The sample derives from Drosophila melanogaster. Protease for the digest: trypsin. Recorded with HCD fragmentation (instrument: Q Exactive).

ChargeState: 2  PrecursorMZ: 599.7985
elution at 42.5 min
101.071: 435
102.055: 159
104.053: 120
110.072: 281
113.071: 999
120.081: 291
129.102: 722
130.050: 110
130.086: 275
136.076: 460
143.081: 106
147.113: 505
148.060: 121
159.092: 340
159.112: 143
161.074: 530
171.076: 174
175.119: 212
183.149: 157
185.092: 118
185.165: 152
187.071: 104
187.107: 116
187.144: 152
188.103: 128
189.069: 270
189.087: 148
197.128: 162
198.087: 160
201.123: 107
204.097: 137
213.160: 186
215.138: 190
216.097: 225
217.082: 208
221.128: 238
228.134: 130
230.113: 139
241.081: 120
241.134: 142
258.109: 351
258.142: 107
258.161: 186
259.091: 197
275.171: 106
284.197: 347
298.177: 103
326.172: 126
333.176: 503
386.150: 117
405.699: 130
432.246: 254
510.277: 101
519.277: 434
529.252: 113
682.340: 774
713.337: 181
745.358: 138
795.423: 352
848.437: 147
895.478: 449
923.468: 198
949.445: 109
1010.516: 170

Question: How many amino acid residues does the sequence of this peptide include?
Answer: Residues: 11.

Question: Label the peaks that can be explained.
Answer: y1 +K at 147.11, y3 +GE at 333.18, y4 +V at 432.25, y5 +S at 519.28, y6 +Y at 682.34, y7 +L at 795.42, y9 +NT at 1010.52, b2 +GM at 189.07, y1-H2O at 129.10, y1-NH3 at 130.09, y2-H2O at 258.14, b4-H2O at 386.15, a2 at 161.07, imm E at 102.06, imm M at 104.05, imm Y at 136.08

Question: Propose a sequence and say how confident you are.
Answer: GMNTLYSVGEK (strong, 90%)

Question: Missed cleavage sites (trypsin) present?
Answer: Missed sites: 0.

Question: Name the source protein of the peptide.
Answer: Protein kibra (kibra, Q9VFG8), residues 234 to 244.